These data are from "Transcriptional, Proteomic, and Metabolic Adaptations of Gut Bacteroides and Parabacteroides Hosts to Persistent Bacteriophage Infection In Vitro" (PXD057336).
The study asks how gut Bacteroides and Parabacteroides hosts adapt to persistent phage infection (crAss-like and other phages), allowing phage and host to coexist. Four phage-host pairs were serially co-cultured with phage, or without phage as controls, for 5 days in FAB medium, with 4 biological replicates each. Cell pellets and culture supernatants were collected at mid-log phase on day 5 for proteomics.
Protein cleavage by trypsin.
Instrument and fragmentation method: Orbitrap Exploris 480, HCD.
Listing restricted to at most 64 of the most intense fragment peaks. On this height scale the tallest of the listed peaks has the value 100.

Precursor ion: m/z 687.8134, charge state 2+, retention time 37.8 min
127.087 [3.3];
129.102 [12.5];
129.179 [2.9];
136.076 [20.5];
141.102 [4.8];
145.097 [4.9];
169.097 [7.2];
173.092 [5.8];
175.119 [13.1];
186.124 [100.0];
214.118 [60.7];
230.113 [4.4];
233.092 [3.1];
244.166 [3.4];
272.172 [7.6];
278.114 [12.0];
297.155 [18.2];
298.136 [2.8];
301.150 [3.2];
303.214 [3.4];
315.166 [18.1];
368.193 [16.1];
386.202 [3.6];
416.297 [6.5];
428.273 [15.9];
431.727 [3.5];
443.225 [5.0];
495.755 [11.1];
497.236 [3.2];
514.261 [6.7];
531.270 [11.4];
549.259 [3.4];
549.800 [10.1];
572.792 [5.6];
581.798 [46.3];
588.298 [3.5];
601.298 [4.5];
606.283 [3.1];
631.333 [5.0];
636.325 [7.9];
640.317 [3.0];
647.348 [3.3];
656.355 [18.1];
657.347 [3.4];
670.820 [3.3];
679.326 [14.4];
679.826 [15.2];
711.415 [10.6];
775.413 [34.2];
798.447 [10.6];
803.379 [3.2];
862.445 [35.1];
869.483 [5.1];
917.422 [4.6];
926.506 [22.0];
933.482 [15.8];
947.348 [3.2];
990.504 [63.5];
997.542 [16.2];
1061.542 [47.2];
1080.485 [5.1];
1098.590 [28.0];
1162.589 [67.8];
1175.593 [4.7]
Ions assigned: 136.076 immonium Y; 175.119 y1; 272.172 y2; 278.114 b2; 428.273 y3; 549.259 y8++; 606.283 y9++; 640.317 y5-NH3; 657.347 y5; 803.379 y6-NH3; 917.422 y7-NH3; 947.348 b7; 1080.485 y8-NH3
Leading candidate: YNYNYNDRPR, probability 90%
Chemical formula: C60H83N19O19; Calculated monoisotopic mass: 1373.6113 Da; Precursor mass error: +0.7 ppm; Share of listed intensity explained: 11%; Bonds covered: 6 of 9
Probable co-eluting peptide: NVTAGASPM(ox)DIKR, charge 2, m/z 688.35; its peaks: 214.118 b2; 303.214 y2; 315.166 b3; 386.202 b4; 416.297 y3; 443.225 b5; 514.261 b6; 601.298 b7; 775.413 y6; 862.445 y7; 933.482 y8; 990.504 y9; 1061.542 y10; 1162.589 y11